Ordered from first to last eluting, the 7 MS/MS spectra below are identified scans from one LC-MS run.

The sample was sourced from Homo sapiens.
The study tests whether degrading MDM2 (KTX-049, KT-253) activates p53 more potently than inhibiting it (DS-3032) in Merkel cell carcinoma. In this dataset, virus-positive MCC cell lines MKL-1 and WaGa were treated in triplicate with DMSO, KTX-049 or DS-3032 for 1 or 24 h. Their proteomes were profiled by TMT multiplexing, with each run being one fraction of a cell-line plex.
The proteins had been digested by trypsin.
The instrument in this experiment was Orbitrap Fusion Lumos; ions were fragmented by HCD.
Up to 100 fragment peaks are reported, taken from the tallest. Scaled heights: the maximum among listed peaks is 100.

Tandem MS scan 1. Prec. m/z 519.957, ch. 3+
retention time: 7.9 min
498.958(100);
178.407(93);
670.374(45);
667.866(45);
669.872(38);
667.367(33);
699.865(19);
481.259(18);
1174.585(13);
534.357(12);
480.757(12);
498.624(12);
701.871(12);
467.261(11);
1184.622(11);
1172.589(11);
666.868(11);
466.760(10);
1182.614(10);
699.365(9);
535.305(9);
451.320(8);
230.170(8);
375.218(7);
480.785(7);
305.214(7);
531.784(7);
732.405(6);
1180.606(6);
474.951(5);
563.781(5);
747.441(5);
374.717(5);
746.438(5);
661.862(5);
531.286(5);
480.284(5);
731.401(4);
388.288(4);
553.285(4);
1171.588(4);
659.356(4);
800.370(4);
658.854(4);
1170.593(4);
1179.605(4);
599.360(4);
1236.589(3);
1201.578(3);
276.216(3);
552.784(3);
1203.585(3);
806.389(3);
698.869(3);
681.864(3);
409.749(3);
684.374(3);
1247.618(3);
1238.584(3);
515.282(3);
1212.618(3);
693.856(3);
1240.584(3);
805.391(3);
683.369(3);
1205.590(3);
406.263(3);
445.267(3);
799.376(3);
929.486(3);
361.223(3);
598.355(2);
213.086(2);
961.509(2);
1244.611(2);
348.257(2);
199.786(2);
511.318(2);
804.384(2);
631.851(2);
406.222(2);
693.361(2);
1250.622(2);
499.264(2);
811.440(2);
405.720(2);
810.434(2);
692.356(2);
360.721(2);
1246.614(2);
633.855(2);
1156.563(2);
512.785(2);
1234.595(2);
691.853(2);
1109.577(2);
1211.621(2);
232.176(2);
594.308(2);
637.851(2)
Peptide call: [TMTpro]-TEGRPDM[Oxidation]K[TMTpro]
Conf.: very likely
Explained intensity: 11%
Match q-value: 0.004
Source protein: Apolipoprotein M (APOM, O95445)
Residues: 113-120
Taxon: Homo sapiens
Peak identities:
534.357  y2-CH4SO
480.757  b6++
498.624  parent-CH4SO+++
535.305  b2
451.320  y1
305.214  intact tag
374.717  b4++
746.438  y4-CH4SO
731.401  b4-NH3
406.263  b1
598.355  y2
406.222  y4++ isotope
811.440  y4 isotope
405.720  y4++
810.434  y4

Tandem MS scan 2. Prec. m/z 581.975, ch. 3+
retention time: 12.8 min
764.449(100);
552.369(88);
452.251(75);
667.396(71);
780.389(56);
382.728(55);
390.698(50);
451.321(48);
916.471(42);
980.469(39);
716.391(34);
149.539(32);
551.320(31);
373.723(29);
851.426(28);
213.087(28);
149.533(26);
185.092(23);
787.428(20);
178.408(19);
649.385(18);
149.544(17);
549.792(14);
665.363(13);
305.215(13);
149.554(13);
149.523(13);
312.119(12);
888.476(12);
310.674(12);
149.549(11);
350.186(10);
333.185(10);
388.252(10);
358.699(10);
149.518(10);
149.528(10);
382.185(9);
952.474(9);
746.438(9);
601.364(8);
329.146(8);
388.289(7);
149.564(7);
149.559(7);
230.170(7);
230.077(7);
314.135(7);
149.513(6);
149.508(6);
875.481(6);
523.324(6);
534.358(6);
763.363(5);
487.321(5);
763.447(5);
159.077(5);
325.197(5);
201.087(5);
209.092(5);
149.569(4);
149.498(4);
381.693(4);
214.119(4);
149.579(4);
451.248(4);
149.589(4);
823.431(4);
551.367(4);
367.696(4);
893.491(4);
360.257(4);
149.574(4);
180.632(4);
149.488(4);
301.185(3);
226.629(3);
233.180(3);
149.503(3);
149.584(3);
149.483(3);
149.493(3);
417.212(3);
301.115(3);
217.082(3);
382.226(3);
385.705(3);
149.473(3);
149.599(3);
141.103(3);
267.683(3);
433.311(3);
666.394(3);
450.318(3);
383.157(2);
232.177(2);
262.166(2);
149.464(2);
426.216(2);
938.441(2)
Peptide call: [TMTpro]-M[Oxidation]VNDAEPDTK[TMTpro]
Conf.: near certain
Explained intensity: 67%
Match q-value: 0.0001
Source protein: ATP-dependent RNA helicase DDX18 (DDX18, Q9NVP1)
Residues: 117-126
Taxon: Homo sapiens
Peak identities:
764.449  y4
552.369  y2
452.251  b1
667.396  y3
780.389  b4
382.728  y4++
451.321  y1
916.471  b6-CH4SO
980.469  b6
716.391  b4-CH4SO
551.320  b2
373.723  y4-H2O++
851.426  b5
213.087  PD internal
185.092  PD-CO internal
787.428  b5-CH4SO
649.385  y3-H2O
665.363  b3
305.215  intact tag
952.474  a6
746.438  y4-H2O
601.364  b3-CH4SO
329.146  VND internal
230.077  ND internal
314.135  PDT internal
875.481  y5-H2O
523.324  a2
534.358  y2-H2O
763.363  b4-NH3
487.321  b2-CH4SO
325.197  y3-H2O++
201.087  AE internal
214.119  VN internal
823.431  a5
893.491  y5
301.115  NDA internal
217.082  DT internal
267.683  y2-H2O++
433.311  y1-H2O

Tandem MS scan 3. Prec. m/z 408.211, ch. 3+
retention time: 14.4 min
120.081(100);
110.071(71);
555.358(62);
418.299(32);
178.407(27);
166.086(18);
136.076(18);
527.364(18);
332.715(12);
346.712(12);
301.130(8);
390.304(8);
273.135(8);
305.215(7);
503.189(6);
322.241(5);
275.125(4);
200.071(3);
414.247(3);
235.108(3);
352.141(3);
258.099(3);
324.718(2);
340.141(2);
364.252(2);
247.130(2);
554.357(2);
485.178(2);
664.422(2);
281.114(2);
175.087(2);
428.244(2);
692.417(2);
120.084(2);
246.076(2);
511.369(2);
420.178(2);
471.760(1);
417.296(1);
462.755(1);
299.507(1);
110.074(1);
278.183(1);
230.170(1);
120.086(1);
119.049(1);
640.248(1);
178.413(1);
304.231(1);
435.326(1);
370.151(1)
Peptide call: [TMTpro]-LHHYSDF
Conf.: near certain
Explained intensity: 81%
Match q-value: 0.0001
Source protein: U3 small nucleolar RNA-associated protein 18 homolog (UTP18, Q9Y5J1)
Residues: 550-556
Taxon: Homo sapiens
Peak identities:
120.081  imm F
110.071  imm H
555.358  b2
418.299  b1
166.086  y1
136.076  imm Y
527.364  a2
346.712  b3++
301.130  HY internal
390.304  a1
273.135  HY-CO internal
305.215  intact tag
503.189  HYSD internal
275.125  HH internal
247.130  HH-CO internal
664.422  a3
281.114  y2
428.244  b4++
692.417  b3
471.760  b5++
462.755  b5-H2O++
278.183  b2++

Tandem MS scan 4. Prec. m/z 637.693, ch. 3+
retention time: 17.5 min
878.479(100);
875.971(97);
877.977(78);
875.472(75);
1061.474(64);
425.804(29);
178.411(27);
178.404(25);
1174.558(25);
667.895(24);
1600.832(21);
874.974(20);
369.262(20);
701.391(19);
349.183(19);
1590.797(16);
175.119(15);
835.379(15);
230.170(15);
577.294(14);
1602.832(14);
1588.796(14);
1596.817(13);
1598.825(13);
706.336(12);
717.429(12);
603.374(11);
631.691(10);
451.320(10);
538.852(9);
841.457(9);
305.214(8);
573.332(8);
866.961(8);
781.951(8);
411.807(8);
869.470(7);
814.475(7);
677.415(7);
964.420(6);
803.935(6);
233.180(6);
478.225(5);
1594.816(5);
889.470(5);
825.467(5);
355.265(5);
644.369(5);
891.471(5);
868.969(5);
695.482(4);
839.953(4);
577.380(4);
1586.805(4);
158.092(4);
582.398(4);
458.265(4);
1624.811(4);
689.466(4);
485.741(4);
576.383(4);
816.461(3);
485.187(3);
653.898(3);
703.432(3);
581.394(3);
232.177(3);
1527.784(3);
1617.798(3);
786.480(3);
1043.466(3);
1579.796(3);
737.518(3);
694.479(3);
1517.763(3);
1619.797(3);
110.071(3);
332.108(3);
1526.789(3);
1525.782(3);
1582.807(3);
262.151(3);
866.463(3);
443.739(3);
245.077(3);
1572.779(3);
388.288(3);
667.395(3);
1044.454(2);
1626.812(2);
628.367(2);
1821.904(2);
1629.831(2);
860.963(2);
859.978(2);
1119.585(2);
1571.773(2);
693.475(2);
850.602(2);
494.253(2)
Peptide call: [TMTpro]-K[TMTpro]LPEEEVESSR
Conf.: near certain
Explained intensity: 30%
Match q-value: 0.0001
Source protein: Pericentriolar material 1 protein (PCM1, Q15154)
Residues: 1198-1208
Taxon: Homo sapiens
Peak identities:
1061.474  y9
425.804  b2++
1174.558  y10
667.895  b6++
369.262  b1++
349.183  y3
175.119  y1
835.379  y7
577.294  y5
706.336  y6
717.429  b7++
603.374  b5++
631.691  parent-H2O+++
538.852  b4++
305.214  intact tag
781.951  b8++
964.420  y8
478.225  y4
825.467  b9++
158.092  y1-NH3
816.461  b9-H2O++
485.187  PEEE internal
1043.466  y9-H2O
737.518  b1
262.151  y2
1044.454  y9-NH3
859.978  b10-H2O++
850.602  b2

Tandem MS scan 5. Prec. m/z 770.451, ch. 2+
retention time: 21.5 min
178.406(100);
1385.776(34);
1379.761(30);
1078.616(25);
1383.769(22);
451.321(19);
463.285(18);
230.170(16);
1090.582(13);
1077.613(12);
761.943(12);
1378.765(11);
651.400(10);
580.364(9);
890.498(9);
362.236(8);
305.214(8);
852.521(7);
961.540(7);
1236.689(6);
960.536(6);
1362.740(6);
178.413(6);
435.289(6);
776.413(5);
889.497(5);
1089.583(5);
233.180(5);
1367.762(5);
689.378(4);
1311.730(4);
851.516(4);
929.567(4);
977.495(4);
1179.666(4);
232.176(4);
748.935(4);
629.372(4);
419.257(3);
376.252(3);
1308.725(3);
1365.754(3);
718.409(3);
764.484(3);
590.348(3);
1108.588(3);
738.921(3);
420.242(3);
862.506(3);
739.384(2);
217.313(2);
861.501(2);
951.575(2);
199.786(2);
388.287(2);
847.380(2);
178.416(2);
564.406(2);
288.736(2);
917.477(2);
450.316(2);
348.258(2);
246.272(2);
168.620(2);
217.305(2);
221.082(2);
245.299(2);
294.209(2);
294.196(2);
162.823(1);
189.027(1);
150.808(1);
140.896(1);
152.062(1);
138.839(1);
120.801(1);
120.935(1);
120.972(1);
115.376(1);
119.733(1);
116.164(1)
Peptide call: [TMTpro]-GTPESLAEK[TMTpro]
Conf.: near certain
Explained intensity: 27%
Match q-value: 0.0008
Peak identities:
451.321  y1
463.285  b2
1077.613  y7
761.943  parent-NH3++
651.400  y3
580.364  y2
362.236  b1
305.214  intact tag
961.540  b7 isotope
960.536  b7
435.289  a2
776.413  b5
889.497  b6
1089.583  b8
689.378  b4
851.516  y5
764.484  y4
862.506  a6 isotope
861.501  a6

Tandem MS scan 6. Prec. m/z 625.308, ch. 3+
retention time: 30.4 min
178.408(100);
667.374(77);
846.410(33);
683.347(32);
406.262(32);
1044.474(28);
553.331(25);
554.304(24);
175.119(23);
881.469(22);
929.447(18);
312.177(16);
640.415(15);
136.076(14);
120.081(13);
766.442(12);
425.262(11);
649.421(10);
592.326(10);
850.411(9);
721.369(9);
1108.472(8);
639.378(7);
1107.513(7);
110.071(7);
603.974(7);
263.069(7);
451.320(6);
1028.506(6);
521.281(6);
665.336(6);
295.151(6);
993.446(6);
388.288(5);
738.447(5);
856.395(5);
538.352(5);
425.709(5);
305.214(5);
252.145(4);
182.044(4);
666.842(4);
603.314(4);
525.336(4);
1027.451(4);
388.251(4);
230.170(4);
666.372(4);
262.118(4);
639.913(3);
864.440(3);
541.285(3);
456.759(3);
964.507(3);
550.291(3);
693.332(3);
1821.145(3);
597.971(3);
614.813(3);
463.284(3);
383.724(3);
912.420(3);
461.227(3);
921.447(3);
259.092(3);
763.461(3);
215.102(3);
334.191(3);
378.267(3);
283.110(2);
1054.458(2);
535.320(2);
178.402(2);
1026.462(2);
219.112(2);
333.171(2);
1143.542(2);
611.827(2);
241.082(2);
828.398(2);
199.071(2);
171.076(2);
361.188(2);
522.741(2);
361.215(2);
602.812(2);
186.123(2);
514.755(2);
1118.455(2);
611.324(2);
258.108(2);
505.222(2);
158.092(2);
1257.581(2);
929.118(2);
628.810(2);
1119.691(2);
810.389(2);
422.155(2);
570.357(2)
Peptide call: [TMTpro]-TFNVDM[Oxidation]YEEIHR
Conf.: near certain
Explained intensity: 61%
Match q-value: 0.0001
Source protein: COP9 signalosome complex subunit 1 (GPS1, Q13098)
Residues: 85-96
Taxon: Homo sapiens
Peak identities:
667.374  b3
846.410  y6
683.347  y5
406.262  b1
1044.474  y8-CH4SO
553.331  b2
554.304  y4
175.119  y1
881.469  b5
929.447  y7-CH4SO
312.177  y2
136.076  imm Y
120.081  imm F
766.442  b4
425.262  y3
1108.472  y8
639.378  a3
110.071  imm H
603.974  parent-CH4SO+++
263.069  DM[Oxidation] internal
1028.506  b6
665.336  y5-H2O
295.151  y2-NH3
993.446  y7
738.447  a4
305.214  intact tag
525.336  a2
262.118  FN internal
864.440  b5-NH3
964.507  b6-CH4SO
259.092  EE internal
215.102  VD internal
378.267  a1
535.320  b2-H2O
333.171  y5-H2O++
1143.542  y9-CH4SO
241.082  EE-H2O internal
828.398  y6-H2O
361.188  FNV internal
158.092  y1-NH3
1257.581  y10-CH4SO
422.155  YEE internal

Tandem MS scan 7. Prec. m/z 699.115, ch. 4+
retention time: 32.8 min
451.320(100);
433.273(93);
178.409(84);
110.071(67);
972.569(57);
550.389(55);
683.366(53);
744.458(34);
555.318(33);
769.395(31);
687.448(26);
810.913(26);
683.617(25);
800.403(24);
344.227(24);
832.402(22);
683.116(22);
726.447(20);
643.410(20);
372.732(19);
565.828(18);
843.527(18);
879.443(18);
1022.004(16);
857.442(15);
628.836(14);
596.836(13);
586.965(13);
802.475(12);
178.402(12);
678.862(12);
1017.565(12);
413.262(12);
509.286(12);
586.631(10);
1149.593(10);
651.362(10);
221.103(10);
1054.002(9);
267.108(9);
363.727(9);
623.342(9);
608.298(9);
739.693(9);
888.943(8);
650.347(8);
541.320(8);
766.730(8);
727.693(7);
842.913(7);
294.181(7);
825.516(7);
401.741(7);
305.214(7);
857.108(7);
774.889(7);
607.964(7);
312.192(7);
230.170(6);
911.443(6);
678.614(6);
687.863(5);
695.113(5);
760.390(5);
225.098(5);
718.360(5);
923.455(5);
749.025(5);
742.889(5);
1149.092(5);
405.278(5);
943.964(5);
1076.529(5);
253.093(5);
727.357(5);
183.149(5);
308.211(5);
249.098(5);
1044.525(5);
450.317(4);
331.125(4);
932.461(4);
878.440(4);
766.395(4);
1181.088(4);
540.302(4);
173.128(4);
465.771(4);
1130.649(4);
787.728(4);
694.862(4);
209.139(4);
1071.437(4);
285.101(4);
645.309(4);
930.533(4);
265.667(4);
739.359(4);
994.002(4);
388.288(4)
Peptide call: [TMTpro]-QPLTVEHM[Oxidation]YEDISQDHVK[TMTpro]
Conf.: near certain
Explained intensity: 72%
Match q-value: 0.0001
Source protein: Ubiquitin-like-conjugating enzyme ATG3 (ATG3, Q9NT62)
Residues: 225-242
Taxon: Homo sapiens
Peak identities:
451.320  y1
433.273  b1
110.071  imm H
972.569  b6
550.389  y2
683.366  parent-CH4SO++++ isotope
744.458  b4
555.318  b7++
769.395  y10++
687.448  y3
810.913  y11-CH4SO++
683.617  parent-CH4SO++++ 2nd isotope
344.227  y3++
832.402  b11++
683.116  parent-CH4SO++++
726.447  b4-H2O
643.410  b3
565.828  y7++
843.527  b5
879.443  y12-CH4SO++
628.836  b8++
802.475  y4
678.862  y9-H2O++
1017.565  y6
509.286  y6++
1149.593  y17-CH4SO++ isotope
1054.002  b15++
267.108  EH internal
623.342  y8++
608.298  y12+++ isotope
888.943  b12++
842.913  y11++
294.181  PLT-H2O internal
825.516  b5-H2O
401.741  y4++
305.214  intact tag
774.889  b10++
607.964  y12+++
312.192  PLT internal
911.443  y12++
687.863  y9++
695.113  parent-NH3++++ isotope
760.390  y10-H2O++
225.098  DH-CO internal
923.455  b13-H2O++
1149.092  y17-CH4SO++
405.278  a1
253.093  DH internal
249.098  EH-H2O internal
331.125  SQD internal
932.461  b13++
1181.088  y17++
540.302  PLTVE internal
465.771  y5++
1130.649  y7
787.728  y17+++
694.862  parent-NH3++++
285.101  HM[Oxidation] internal
930.533  y5